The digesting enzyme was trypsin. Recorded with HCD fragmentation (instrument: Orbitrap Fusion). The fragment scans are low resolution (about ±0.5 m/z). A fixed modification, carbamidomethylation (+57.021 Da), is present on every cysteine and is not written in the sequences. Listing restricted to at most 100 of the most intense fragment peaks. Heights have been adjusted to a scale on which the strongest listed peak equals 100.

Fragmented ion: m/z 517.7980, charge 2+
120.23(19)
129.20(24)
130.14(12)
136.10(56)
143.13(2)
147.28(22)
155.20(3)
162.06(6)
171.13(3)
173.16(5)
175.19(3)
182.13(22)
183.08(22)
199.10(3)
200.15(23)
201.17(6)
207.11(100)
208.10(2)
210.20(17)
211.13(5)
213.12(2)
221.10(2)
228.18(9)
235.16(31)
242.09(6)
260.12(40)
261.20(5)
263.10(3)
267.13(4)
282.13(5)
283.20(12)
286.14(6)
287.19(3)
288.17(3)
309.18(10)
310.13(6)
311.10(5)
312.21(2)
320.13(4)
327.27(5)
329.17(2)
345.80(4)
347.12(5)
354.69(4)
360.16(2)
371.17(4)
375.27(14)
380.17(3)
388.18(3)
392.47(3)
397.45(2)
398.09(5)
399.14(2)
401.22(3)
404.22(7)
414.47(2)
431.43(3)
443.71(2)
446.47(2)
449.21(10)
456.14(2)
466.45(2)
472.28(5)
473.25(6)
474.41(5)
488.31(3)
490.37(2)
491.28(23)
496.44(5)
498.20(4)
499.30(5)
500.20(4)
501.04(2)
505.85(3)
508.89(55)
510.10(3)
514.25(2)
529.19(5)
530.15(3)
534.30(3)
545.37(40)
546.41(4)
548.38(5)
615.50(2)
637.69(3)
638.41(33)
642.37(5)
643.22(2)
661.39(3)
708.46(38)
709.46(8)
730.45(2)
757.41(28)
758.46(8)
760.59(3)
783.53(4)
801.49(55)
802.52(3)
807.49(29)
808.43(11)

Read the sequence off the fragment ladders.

Neutral precursor mass: 1033.581 Da, from m/z 517.7980 at charge 2+.

y ladder, starting at 19.018 for water plus a proton, read from the C-terminus:
y1 147.28: +128.26 = K/Q
y2 260.12: +112.84 = L/I
y3 375.27: +115.15 = D
y4 488.31: +113.04 = L/I
y5 545.37: +57.06 = G
y6 708.46: +163.09 = Y
y7 807.49: +99.03 = V
Last y ion to MH+: 227.10 = maybe A + R, or K/Q + V, or L/I + N; order not shown

b series (read from the N-terminus; start 1.007, a proton):
b2 228.18: +227.17 = maybe A + R, or K/Q + V, or L/I + N; order not shown
b3 327.27: +99.09 = V
b4 490.37: +163.10 = Y

Sequence with mass gaps: [227.17]VYGLDL(K/Q). L = Leu or Ile.

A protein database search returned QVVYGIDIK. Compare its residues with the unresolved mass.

QV accounts for the 227.17 gap (calc. 227.127).
The whole peptide comes to 1033.581 Da, against 1033.581 measured.

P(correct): 0.99
Labelled peaks: 129.20 y1-H2O, 136.10 Imm-Y, 147.28 y1, 200.15 a2, 210.20 b2-H2O, 228.18 b2, 260.12 y2, 309.18 b3-H2O, 327.27 b3, 375.27 y3, 472.28 b4-H2O, 473.25 b4-NH3, 488.31 y4, 490.37 b4, 508.89 precursor-H2O 2+, 545.37 y5, 546.41 y5 isotope, 642.37 b6-H2O, 643.22 b6-H2O isotope, 708.46 y6, 709.46 y6 isotope, 757.41 b7-H2O, 807.49 y7, 808.43 y7 isotope